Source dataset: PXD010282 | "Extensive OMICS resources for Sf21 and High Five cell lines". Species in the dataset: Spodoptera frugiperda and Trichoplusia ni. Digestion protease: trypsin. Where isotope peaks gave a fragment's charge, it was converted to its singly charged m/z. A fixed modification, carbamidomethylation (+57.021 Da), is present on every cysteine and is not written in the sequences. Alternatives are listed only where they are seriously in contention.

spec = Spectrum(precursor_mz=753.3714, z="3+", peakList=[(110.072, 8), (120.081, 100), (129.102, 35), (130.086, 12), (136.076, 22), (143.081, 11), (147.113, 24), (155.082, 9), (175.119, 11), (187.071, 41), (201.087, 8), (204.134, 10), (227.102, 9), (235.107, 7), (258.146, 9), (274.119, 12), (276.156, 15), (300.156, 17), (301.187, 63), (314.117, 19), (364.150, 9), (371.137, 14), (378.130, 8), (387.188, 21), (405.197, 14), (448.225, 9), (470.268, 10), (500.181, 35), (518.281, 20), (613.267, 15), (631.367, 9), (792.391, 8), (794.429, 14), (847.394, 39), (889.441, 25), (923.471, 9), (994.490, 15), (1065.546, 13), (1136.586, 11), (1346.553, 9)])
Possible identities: {"KQNVFDDFQAAAEYLIEEK": 0.99}
Modified residues: none
Monoisotopic mass: 2257.0903 Da
Error: +0.9 ppm
Intensity explained: 55%
Bonds covered: 11 of 18
Specificity: one end was not made by the enzyme
Peak identities: b2-H2O++ 120.081 | b7 847.394 | y1-H2O 129.102 | y1 147.113 | immonium Y 136.076 | y3-H2O 387.188 | y4 518.281 | y2 276.156 | y3 405.197 | y6 794.429 | y9 1065.546 | y1-NH3 130.086 | internal AA 143.081 | y10 1136.586 | b4 470.268 | y2-H2O 258.146 | internal AEY 364.150 | y7 923.471 | y5 631.367 | internal AE 201.087 | internal FDD 378.130